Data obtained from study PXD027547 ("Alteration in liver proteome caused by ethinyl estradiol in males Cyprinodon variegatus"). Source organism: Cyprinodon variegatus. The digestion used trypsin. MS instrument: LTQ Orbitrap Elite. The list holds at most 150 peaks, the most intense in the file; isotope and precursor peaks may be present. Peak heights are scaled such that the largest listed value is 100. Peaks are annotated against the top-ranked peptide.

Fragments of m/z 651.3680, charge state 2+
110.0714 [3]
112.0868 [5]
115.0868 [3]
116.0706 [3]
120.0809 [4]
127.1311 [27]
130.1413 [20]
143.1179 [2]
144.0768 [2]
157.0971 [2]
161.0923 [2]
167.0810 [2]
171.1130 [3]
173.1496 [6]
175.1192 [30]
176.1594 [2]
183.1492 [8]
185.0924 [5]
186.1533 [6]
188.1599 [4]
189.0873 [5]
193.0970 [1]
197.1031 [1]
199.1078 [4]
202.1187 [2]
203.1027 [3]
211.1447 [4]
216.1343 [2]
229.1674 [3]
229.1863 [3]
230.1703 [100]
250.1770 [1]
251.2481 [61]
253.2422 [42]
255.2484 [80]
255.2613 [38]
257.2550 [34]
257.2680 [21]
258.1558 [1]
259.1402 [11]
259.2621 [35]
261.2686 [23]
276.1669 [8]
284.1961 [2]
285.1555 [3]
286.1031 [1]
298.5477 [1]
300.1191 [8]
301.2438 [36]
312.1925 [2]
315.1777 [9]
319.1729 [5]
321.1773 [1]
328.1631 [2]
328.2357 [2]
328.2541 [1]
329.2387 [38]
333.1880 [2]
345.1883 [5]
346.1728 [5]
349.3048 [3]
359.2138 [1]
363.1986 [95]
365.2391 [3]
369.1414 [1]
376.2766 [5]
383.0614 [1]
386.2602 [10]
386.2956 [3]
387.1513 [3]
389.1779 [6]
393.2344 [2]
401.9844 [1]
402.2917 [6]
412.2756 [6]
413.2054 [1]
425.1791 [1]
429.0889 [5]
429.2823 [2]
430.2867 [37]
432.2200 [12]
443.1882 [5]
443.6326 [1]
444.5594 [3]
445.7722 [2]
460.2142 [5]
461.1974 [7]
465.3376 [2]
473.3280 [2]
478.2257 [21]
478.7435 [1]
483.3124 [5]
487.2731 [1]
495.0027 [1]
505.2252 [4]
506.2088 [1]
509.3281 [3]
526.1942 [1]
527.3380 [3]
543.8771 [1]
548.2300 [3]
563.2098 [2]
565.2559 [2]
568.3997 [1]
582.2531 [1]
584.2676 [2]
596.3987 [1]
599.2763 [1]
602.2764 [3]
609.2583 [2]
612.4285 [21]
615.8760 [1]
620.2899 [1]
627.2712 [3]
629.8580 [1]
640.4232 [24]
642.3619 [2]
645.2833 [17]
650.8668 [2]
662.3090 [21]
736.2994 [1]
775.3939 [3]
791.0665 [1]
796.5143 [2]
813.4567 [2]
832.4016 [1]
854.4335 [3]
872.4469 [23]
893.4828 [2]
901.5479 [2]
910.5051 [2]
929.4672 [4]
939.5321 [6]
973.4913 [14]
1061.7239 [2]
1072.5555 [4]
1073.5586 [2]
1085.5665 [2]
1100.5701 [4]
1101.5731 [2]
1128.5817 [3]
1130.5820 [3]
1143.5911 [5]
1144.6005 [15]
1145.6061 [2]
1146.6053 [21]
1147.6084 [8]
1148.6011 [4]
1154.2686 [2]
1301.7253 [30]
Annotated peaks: imm R-NH3 at 112.0868, reporter ion at 127.1311, reporter ion at 130.1413, y1+ at 175.1192, cleaved tag at 230.1703, y2-H2O+ at 258.1558, y2-NH3+ at 259.1402, y2+ at 276.1669, internal PSD at 300.1191, a1+ at 301.2438, internal TPI at 312.1925, b1+ at 329.2387, y3-H2O+ at 345.1883, y3-NH3+ at 346.1728, y3+ at 363.1986, internal PSDS at 387.1513, a2+ at 402.2917, b2-H2O+ at 412.2756, internal IPSD at 413.2054, b2+ at 430.2867, y4-H2O+ at 460.2142, y4-NH3+ at 461.1974, y4+ at 478.2257, b3-H2O+ at 509.3281, b3+ at 527.3380, y5-NH3+ at 548.2300, y5+ at 565.2559, a4+ at 612.4285, b4+ at 640.4232, p-H2O++ at 642.3619, y6-NH3+ at 645.2833, y6+ at 662.3090, y7+ at 775.3939, y8-H2O+ at 854.4335, y8+ at 872.4469, b7+ at 939.5321, y9+ at 973.4913, p+ at 1301.7253
ID: [+229.1629]-VTPIPSDSTR [near certain, 99%]
PTMs: a TMT 6/10/11-plex tag on the N-terminus
Error: +1.9 ppm
Species: Cyprinodon variegatus
Observed mass: 1300.721 Da
Termini: one end was not made by the enzyme
Order taken from the database: none